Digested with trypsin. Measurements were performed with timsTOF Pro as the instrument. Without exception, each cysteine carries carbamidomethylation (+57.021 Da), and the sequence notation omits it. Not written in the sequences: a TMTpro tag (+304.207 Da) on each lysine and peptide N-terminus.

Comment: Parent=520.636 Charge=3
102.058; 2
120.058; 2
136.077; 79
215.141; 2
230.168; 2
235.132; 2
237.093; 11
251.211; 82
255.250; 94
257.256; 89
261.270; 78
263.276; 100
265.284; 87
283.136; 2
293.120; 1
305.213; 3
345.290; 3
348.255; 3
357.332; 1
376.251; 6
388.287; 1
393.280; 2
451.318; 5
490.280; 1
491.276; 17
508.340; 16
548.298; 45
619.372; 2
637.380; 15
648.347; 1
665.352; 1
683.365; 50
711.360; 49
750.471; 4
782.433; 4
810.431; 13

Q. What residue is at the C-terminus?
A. K, lysine.

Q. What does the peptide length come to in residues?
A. Number of residues: 9.

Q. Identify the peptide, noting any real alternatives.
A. {"ADGYVLEGK": 0.99}

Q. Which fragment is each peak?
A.
136.077: imm Y
305.213: cleaved tag
348.255: a1
376.251: b1
451.318: y1
491.276: b2
508.340: y2
548.298: b3
619.372: y3-18
637.380: y3
683.365: a4
711.360: b4
750.471: y4
782.433: a5
810.431: b5

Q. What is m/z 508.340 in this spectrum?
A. The peak at m/z 508.340 is y2: the last 2 residues (GK), charge 1+.

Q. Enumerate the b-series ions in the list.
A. b1, b2, b3, b4 and b5.

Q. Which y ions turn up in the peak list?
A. y1, y2, y3 and y4.

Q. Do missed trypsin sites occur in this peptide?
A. None present.